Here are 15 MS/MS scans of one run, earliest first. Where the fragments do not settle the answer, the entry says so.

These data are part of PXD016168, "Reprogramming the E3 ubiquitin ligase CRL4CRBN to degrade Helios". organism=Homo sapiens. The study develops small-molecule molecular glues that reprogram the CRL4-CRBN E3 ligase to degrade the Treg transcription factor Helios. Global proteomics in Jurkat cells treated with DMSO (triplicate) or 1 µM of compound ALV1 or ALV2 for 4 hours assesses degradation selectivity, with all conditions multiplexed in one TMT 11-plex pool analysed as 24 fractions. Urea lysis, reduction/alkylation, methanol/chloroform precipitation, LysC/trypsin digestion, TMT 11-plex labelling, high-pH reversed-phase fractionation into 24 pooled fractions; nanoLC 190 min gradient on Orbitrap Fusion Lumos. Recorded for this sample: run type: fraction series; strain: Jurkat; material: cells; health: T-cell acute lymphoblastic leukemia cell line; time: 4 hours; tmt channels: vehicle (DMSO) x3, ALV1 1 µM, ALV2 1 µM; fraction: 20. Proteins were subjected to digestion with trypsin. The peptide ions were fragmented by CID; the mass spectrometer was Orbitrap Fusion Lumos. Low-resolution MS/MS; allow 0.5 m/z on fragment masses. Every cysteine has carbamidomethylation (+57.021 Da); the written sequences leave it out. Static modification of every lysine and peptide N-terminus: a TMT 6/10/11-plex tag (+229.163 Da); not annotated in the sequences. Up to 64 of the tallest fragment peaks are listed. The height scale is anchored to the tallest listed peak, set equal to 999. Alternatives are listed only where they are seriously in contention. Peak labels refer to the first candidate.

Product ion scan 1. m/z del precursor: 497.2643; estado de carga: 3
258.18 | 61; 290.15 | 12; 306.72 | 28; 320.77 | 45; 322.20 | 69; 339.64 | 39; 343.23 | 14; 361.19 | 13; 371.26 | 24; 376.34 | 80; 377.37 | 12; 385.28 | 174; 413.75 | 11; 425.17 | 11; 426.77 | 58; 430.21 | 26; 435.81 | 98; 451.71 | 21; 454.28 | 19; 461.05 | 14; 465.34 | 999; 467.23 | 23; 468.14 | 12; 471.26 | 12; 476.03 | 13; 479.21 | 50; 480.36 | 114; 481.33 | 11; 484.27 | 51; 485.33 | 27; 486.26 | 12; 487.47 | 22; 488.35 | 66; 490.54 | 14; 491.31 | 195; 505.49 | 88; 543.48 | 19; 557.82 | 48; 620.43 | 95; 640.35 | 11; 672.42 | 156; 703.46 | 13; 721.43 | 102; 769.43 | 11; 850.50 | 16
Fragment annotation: 376.34 -> y1+ +K; 505.49 -> y2+ +E; 620.43 -> y3+ +D; 721.43 -> y4+ +T; 850.50 -> y5+ +E; 480.36 -> b2+ +IH; 320.77 -> b3++ +C; 769.43 -> b4+ +E; 385.28 -> b4++; 435.81 -> b5++ +T; 557.82 -> b7++ +DE; 488.35 -> y2-NH3+; 426.77 -> b5-H2O++; 484.27 -> b6-H2O++; 491.31 -> prec-H2O+++; 377.37 -> y1+ isotope; 481.33 -> b2+ isotope
Match: IHCETDEK
Estimated probability: 99%

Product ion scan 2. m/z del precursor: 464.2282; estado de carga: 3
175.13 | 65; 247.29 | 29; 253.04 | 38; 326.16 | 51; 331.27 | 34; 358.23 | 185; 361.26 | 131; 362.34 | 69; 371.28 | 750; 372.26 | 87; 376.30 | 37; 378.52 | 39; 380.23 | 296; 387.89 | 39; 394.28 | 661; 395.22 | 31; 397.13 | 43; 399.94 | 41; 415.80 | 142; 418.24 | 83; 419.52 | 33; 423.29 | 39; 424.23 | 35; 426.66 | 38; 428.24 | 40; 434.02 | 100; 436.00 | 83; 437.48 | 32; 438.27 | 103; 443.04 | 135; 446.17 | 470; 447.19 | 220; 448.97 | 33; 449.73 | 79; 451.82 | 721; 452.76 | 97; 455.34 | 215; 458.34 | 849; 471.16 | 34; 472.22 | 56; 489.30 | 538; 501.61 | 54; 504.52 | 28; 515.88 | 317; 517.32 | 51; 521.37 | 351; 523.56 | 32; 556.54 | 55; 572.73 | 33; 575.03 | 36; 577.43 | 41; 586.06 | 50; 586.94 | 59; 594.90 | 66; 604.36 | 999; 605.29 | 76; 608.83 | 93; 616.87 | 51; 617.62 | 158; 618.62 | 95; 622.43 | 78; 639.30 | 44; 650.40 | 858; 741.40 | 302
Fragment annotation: 175.13 -> y1+ +R; 361.26 -> y2+ +W; 489.30 -> y3+ +Q; 604.36 -> y4+ +D; 741.40 -> y5+ +H; 371.28 -> y5++; 436.00 -> y6++ +E; 517.32 -> y7++ +Y; 358.23 -> b1+ +Q; 521.37 -> b2+ +Y; 650.40 -> b3+ +E; 394.28 -> b4++ +H; 451.82 -> b5++ +D; 515.88 -> b6++ +Q; 608.83 -> b7++ +W; 622.43 -> a3+; 458.34 -> prec-H2O+++; 605.29 -> y4+ isotope
Match: QYEHDQWR
Estimated probability: 99%

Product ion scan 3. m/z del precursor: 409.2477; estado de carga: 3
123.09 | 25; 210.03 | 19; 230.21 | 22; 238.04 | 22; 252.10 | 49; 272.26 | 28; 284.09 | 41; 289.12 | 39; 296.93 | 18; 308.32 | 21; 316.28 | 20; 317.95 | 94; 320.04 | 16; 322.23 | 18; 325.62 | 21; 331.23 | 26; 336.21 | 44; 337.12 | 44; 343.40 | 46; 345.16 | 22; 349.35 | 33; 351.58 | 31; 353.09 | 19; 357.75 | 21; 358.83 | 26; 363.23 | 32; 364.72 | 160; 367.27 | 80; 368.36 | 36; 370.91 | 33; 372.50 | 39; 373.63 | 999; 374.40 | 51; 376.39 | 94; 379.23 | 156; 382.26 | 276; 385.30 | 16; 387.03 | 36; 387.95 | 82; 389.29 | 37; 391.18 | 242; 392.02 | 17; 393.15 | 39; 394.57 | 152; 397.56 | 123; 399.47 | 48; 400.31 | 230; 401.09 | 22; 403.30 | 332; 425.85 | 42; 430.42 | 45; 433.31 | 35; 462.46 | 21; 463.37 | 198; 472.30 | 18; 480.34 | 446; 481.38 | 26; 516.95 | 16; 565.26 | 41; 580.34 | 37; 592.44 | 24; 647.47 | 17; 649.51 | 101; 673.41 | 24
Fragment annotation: 376.39 -> y1+ +K; 463.37 -> y2+ +S; 592.44 -> y3+ +E; 649.51 -> y4+ +G; 373.63 -> y5++ +P; 430.42 -> y6++ +L; 367.27 -> b1+ +H; 480.34 -> b2+ +L; 317.95 -> b4++ +PG; 382.26 -> b5++ +E; 425.85 -> b6++ +S; 364.72 -> y5-H2O++; 403.30 -> prec-H2O+++; 481.38 -> b2+ isotope
Match: HLPGESK
Estimated probability: 99%

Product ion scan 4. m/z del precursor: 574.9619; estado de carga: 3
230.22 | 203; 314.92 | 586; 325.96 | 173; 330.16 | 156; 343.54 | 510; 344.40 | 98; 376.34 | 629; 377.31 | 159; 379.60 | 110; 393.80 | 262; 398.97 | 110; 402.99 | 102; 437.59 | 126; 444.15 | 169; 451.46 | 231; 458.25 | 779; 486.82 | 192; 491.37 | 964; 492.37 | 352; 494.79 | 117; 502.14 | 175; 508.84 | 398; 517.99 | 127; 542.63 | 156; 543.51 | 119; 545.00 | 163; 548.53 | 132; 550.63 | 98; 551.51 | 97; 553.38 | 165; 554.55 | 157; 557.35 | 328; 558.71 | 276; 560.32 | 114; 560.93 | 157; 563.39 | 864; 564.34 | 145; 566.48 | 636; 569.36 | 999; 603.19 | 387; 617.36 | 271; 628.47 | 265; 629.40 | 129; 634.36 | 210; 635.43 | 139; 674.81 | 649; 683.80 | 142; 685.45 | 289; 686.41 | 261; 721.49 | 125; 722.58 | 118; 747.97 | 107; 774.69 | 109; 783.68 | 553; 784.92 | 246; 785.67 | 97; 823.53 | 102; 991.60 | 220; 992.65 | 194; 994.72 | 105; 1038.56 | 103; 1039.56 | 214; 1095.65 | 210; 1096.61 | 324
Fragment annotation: 376.34 -> y1+ +K; 491.37 -> y2+ +D; 628.47 -> y3+ +H; 314.92 -> y3++; 685.45 -> y4+ +G; 343.54 -> y4++; 451.46 -> y6++ +SE; 502.14 -> y7++ +T; 563.39 -> b3+ +DAF; 634.36 -> b4+ +A; 721.49 -> b5+ +S; 1038.56 -> b8+ +TSE; 1095.65 -> b9+ +G; 548.53 -> b9++; 402.99 -> b6-H2O++; 569.36 -> prec-H2O+++; 377.31 -> y1+ isotope; 492.37 -> y2+ isotope; 564.34 -> b3+ isotope; 629.40 -> y3+ isotope
Match: DAFASTSEGHDK
Estimated probability: 99%

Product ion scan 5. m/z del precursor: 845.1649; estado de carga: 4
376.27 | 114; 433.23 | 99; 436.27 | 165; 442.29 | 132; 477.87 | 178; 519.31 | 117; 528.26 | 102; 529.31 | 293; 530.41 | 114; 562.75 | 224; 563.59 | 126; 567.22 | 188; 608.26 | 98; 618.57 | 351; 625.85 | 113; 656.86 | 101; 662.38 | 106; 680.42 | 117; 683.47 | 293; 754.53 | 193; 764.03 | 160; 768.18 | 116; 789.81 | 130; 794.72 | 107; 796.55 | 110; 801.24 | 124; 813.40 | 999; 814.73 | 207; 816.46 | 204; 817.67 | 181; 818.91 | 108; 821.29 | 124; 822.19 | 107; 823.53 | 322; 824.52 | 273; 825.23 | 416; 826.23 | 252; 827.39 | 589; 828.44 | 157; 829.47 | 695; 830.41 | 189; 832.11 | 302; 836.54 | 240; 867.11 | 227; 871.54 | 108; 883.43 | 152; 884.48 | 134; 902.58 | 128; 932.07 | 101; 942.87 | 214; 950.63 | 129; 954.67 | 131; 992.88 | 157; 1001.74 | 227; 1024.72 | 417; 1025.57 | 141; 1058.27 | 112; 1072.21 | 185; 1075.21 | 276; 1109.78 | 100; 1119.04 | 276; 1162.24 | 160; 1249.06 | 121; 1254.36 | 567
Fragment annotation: 376.27 -> y1+ +K; 871.54 -> y5+; 618.57 -> y9++; 1024.72 -> y17++; 1075.21 -> y18++ +T; 1162.24 -> y20++ +SS; 529.31 -> b3+ +VAE; 683.47 -> b5+ +PG; 754.53 -> b6+ +A; 883.43 -> b7+ +E; 954.67 -> b8+ +A; 823.53 -> b15++; 1072.21 -> b20++; 1254.36 -> b24++; 867.11 -> y14++ or b16++; 530.41 -> b3+ isotope
Match: VAEPGAEATSSTGEESGSEHPPAVPM(+15.99)HNK
Estimated probability: 99%

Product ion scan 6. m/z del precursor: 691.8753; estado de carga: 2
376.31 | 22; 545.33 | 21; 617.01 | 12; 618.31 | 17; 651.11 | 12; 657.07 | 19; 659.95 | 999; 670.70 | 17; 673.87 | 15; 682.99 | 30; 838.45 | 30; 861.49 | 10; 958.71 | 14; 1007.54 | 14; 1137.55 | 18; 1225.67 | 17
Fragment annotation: 376.31 -> y1+ +K; 1007.54 -> b6+; 682.99 -> prec-H2O++
Match: M(+15.99)QEMLEK
Estimated probability: 45%
Lower-ranked matches: MQEM(+15.99)LEK - 25%; EVSEAMMK - 5%; anything else - 25%

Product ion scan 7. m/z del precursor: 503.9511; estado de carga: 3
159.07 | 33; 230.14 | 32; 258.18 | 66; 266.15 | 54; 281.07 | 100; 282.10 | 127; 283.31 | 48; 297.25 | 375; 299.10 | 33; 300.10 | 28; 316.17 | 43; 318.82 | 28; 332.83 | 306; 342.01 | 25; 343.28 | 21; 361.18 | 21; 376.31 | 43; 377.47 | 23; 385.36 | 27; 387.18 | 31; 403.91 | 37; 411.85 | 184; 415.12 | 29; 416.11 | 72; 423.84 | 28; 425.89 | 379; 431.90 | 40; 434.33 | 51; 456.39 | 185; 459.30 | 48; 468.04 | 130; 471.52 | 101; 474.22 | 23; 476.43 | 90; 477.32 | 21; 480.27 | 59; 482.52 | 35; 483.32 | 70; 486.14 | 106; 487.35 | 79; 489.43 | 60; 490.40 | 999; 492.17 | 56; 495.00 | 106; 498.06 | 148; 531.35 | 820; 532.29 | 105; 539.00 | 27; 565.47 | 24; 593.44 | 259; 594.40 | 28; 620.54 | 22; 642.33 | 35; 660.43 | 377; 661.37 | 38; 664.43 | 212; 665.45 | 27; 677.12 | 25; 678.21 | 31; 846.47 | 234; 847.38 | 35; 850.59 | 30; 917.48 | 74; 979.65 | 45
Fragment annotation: 434.33 -> y4+; 531.35 -> y5+ +P; 266.15 -> y5++; 660.43 -> y6+ +E; 846.47 -> y7+ +W; 423.84 -> y7++; 917.48 -> y8+ +A; 459.30 -> y8++; 343.28 -> b1+ +L; 456.39 -> b2+ +L; 593.44 -> b3+ +H; 297.25 -> b3++; 664.43 -> b4+ +A; 332.83 -> b4++; 850.59 -> b5+ +W; 425.89 -> b5++; 979.65 -> b6+ +E; 490.40 -> b6++; 539.00 -> b7++ +P; 258.18 -> y2-H2O+; 316.17 -> y3-NH3+; 642.33 -> y6-H2O+; 565.47 -> a3+; 498.06 -> prec-H2O+++; 159.07 -> immonium W; 532.29 -> y5+ isotope; 594.40 -> b3+ isotope; 661.37 -> y6+ isotope; 665.45 -> b4+ isotope; 847.38 -> y7+ isotope
Match: LLHAWEPTGTR
Estimated probability: 99%

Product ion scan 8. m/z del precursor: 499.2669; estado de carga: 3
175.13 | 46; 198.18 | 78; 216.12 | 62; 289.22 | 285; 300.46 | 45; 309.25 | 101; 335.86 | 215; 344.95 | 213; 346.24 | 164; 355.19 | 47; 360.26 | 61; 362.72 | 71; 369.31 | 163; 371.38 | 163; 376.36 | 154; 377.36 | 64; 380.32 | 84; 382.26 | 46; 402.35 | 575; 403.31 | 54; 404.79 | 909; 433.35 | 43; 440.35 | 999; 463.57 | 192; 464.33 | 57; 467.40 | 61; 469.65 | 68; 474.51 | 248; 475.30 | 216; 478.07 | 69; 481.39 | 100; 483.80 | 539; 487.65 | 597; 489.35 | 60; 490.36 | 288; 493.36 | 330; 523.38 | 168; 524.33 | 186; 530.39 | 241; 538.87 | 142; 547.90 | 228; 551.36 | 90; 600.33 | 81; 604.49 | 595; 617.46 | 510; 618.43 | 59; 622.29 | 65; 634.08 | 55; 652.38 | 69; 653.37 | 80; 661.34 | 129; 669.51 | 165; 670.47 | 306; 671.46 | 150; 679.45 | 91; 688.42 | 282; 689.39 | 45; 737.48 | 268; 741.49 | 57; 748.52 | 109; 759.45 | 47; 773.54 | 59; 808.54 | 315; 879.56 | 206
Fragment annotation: 175.13 -> y1+ +R; 289.22 -> y2+ +N; 402.35 -> y3+ +I; 530.39 -> y4+ +Q; 617.46 -> y5+ +S; 309.25 -> y5++; 688.42 -> y6+ +A; 344.95 -> y6++; 759.45 -> y7+ +A; 380.32 -> y7++; 551.36 -> b3+ +YAS; 737.48 -> b4+ +W; 808.54 -> b5+ +A; 404.79 -> b5++; 879.56 -> b6+ +A; 440.35 -> b6++; 483.80 -> b7++ +S; 547.90 -> b8++ +Q; 604.49 -> b9++ +I; 661.34 -> b10++ +N; 335.86 -> y6-H2O++; 741.49 -> y7-H2O+; 371.38 -> y7-H2O++; 538.87 -> b8-H2O++; 652.38 -> b10-H2O++; 523.38 -> a3+; 493.36 -> prec-H2O+++; 403.31 -> y3+ isotope; 618.43 -> y5+ isotope; 689.39 -> y6+ isotope
Match: YASWAASQINR
Estimated probability: 99%

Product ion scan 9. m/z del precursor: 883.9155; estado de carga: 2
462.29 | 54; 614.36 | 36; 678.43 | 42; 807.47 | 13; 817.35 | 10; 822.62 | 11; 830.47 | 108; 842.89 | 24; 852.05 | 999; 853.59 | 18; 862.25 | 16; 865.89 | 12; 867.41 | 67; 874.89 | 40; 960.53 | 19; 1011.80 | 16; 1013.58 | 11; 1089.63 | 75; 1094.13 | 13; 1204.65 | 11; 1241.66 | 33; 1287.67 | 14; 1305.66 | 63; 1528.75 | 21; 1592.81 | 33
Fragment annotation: 462.29 -> y4+; 1089.63 -> y10+; 1204.65 -> y11+ +D; 678.43 -> b3+ +WM(+15.99)D; 807.47 -> b4+ +E; 1305.66 -> b9+; 1592.81 -> b12+ +TAD; 1287.67 -> b9-H2O+; 874.89 -> prec-H2O++
Match: WM(+15.99)DEAQALDTADR
Estimated probability: 90%

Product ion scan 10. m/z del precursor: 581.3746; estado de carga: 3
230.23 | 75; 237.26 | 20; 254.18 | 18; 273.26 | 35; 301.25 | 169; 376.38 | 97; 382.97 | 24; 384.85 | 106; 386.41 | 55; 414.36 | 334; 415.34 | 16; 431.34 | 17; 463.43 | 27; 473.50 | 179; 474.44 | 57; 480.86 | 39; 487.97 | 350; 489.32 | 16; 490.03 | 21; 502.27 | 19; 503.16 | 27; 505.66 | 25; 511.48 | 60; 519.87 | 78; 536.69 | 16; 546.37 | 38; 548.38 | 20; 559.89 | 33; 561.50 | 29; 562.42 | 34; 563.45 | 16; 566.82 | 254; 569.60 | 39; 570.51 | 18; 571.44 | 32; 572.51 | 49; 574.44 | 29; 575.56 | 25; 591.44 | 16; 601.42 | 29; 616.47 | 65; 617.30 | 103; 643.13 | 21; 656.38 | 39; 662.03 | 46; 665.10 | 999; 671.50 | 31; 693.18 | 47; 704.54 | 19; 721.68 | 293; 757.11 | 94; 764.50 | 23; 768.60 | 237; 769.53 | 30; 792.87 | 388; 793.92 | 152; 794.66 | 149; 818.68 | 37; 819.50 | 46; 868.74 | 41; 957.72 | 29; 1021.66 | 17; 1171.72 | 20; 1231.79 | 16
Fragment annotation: 376.38 -> y1+ +K; 473.50 -> y2+ +P; 574.44 -> y3+ +T; 671.50 -> y4+ +P; 768.60 -> y5+ +P; 384.85 -> y5++; 1021.66 -> y7+ +PR; 1231.79 -> y9+ +PL; 616.47 -> y9++; 665.10 -> y10++ +P; 301.25 -> b1+ +A; 414.36 -> b2+ +L; 818.68 -> b6+; 487.97 -> b7++ +R; 957.72 -> b7-NH3+; 273.26 -> a1+; 386.41 -> a2+; 721.68 -> y11++ or b5+; 415.34 -> b2+ isotope; 474.44 -> y2+ isotope; 769.53 -> y5+ isotope
Match: ALPPLPRPPTPK
Estimated probability: 99%

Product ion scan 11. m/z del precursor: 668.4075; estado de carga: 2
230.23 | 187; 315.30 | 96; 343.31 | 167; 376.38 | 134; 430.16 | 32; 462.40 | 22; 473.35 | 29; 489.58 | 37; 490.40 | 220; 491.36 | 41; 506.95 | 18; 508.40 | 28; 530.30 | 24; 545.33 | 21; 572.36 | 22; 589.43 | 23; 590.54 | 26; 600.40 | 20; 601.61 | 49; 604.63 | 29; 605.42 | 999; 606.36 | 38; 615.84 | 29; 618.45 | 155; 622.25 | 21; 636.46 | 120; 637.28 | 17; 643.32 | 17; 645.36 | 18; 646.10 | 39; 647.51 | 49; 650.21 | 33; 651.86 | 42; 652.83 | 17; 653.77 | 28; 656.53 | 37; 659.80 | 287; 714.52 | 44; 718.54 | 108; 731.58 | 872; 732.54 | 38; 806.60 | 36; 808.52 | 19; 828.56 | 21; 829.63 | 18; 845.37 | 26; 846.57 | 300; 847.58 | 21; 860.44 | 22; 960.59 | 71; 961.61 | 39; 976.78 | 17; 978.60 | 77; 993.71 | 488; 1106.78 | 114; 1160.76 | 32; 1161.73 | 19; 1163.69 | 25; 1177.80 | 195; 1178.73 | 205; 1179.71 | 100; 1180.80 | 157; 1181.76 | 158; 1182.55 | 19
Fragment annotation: 376.38 -> y1+ +K; 618.45 -> y3+ +QN; 731.58 -> y4+ +L; 846.57 -> y5+ +D; 993.71 -> y6+ +F; 343.31 -> b1+ +I; 605.42 -> b3+ +FD; 718.54 -> b4+ +L; 960.59 -> b6+ +QN; 600.40 -> y3-H2O+; 714.52 -> y4-NH3+; 315.30 -> a1+; 462.40 -> a2+; 490.40 -> y2+ or b2+; 659.80 -> prec-H2O++; 606.36 -> b3+ isotope; 732.54 -> y4+ isotope; 847.58 -> y5+ isotope; 961.61 -> b6+ isotope
Match: IFDLQNK
Estimated probability: 99%

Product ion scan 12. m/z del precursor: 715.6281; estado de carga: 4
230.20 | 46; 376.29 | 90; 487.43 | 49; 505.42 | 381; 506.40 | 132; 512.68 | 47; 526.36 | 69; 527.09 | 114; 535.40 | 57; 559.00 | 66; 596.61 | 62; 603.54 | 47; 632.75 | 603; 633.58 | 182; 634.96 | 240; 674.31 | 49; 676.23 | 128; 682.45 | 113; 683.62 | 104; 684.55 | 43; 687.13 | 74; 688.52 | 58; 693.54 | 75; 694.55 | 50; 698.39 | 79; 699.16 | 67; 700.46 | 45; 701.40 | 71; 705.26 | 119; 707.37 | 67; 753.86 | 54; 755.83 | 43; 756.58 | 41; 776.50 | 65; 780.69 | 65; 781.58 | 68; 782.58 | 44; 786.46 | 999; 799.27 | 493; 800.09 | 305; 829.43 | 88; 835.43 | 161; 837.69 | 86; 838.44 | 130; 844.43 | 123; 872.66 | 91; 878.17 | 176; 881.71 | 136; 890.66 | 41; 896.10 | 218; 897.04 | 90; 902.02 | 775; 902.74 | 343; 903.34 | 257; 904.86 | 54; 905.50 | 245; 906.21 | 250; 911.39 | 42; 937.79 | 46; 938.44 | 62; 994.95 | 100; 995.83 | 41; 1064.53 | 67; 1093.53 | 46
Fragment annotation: 376.29 -> y1+ +K; 505.42 -> y2+ +E; 799.27 -> y11++; 535.40 -> b3+ +TGF; 682.45 -> b4+ +F; 781.58 -> b5+ +V; 526.36 -> b7++ +NR; 632.75 -> b9++ +PD; 676.23 -> b10++ +S; 837.69 -> b12++ +YC; 700.46 -> y4-NH3+; 896.10 -> y13-H2O++; 506.40 -> y2+ isotope; 782.58 -> b5+ isotope
Match: TGFFVNRPDSYCSILRPDEK
Estimated probability: 99%

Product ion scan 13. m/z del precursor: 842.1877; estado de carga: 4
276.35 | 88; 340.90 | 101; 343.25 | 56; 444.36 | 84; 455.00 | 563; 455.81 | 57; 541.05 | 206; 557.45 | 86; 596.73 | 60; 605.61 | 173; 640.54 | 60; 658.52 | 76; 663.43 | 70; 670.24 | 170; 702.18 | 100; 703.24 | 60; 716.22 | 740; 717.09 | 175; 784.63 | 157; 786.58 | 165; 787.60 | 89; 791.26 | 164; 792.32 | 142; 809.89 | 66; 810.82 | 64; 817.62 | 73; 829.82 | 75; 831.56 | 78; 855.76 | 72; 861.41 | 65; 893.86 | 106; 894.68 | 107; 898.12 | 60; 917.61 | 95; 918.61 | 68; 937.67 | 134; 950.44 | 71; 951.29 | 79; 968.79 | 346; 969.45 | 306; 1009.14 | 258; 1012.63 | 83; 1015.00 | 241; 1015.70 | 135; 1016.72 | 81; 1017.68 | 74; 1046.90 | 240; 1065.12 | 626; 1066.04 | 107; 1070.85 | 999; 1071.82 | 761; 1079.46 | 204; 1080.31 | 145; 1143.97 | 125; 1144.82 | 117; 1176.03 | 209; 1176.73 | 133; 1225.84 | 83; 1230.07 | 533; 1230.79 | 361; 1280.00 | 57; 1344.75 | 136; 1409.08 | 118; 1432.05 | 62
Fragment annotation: 276.35 -> y4++; 340.90 -> y5++ +E; 455.00 -> y7++ +VE; 541.05 -> y9++ +GD; 605.61 -> y10++ +E; 855.76 -> y14++; 968.79 -> y16++ +PE; 1176.03 -> y18++ +GK; 343.25 -> b1+ +L; 444.36 -> b2+ +T; 557.45 -> b3+ +L; 658.52 -> b4+ +T; 786.58 -> b5+ +Q; 917.61 -> b6+ +M; 716.22 -> b9++ +VGK; 893.86 -> b12++ +PEE; 950.44 -> b13++ +L; 1015.00 -> b14++ +E; 1079.46 -> b15++ +E; 1143.97 -> b16++ +E; 1230.07 -> b18++ +GD; 663.43 -> y5-NH3+; 791.26 -> y13++ or y6-H2O+; 787.60 -> b5+ isotope; 918.61 -> b6+ isotope
Match: LTLTQMVGKPEELEEEGDVEEGYRR
Estimated probability: 99%

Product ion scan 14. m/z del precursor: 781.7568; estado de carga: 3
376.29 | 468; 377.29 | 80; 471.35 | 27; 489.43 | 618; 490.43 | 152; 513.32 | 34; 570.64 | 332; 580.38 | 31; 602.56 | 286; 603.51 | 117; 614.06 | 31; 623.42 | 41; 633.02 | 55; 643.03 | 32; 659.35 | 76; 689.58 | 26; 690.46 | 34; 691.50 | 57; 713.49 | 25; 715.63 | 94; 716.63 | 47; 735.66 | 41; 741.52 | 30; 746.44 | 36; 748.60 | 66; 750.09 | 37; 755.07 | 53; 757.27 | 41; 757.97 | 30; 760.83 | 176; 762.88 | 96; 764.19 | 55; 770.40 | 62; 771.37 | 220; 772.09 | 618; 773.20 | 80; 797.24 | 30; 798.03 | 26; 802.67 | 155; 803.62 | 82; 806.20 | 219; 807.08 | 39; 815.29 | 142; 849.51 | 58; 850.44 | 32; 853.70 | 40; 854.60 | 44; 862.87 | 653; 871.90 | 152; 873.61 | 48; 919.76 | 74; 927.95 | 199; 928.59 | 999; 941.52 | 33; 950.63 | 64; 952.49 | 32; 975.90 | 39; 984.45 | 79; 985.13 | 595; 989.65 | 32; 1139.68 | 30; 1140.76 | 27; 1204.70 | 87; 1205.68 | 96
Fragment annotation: 376.29 -> y1+ +K; 489.43 -> y2+ +L; 602.56 -> y3+ +I; 715.63 -> y4+ +L; 802.67 -> y5+ +S; 614.06 -> y8++ +M(+15.99)NY; 659.35 -> b4+; 873.61 -> b6+ +IT; 633.02 -> b9++ +DEM(+15.99); 771.37 -> b11++ +NY; 815.29 -> b12++ +S; 871.90 -> b13++ +L; 927.95 -> b14++ +I; 806.20 -> b12-H2O++; 377.29 -> y1+ isotope; 490.43 -> y2+ isotope; 603.51 -> y3+ isotope; 716.63 -> y4+ isotope; 803.62 -> y5+ isotope
Match: QDSVITDEM(+15.99)NYSLILK
Estimated probability: 99%

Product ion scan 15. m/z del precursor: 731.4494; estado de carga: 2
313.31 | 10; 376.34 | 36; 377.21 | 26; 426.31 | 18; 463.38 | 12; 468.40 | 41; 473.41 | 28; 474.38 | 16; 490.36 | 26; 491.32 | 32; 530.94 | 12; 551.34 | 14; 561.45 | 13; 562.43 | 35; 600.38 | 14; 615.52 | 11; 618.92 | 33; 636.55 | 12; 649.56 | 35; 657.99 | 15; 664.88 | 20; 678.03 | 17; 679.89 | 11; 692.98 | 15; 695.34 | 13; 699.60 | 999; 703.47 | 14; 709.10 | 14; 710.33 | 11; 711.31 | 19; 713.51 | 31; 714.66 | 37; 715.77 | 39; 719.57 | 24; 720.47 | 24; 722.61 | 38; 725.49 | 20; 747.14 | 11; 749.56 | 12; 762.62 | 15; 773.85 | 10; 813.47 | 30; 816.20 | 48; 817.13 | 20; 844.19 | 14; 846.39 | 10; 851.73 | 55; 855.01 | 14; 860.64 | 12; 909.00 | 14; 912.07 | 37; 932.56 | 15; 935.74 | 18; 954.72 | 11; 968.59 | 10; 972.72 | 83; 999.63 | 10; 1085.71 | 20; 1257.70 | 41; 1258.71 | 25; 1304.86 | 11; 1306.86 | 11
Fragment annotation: 376.34 -> y1+ +K; 649.56 -> y3+ +WS; 972.72 -> y6+ +PLI; 490.36 -> b2+ +M(+15.99)L; 813.47 -> b5+ +PLI; 722.61 -> prec-H2O++
Match: M(+15.99)LPLIWSK
Estimated probability: 90%